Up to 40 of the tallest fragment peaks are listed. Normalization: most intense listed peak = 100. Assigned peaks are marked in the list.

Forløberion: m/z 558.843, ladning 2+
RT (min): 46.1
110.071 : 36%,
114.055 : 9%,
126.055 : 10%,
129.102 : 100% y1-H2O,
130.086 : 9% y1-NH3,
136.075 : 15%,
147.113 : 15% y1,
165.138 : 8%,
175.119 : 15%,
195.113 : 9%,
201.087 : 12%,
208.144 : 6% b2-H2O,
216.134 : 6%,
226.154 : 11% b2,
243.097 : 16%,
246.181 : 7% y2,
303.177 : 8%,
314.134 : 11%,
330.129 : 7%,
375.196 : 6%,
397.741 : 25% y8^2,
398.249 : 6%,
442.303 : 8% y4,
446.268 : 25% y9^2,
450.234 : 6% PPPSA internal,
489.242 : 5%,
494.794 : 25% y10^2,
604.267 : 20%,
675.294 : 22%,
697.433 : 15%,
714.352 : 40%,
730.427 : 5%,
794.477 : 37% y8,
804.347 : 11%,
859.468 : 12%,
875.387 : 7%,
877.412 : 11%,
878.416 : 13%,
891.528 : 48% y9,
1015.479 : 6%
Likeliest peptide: KPPPPSAPVVK 99%
Modified residues: none; Chemical formula: C53H89N13O13; Calculated mass: 1115.6703 Da; Bonds covered: 6 of 10; Order not fixed by the main ion series: P4-A7, P8-V9

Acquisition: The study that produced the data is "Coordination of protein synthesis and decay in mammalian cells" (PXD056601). The sample derives from Mus musculus. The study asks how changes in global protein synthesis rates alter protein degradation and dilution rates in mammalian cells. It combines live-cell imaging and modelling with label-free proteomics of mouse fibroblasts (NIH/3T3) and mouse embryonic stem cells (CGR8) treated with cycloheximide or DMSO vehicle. Proteins were proteolysed with trypsin. Peptides were fragmented with HCD and the spectra were recorded on Orbitrap Exploris 480.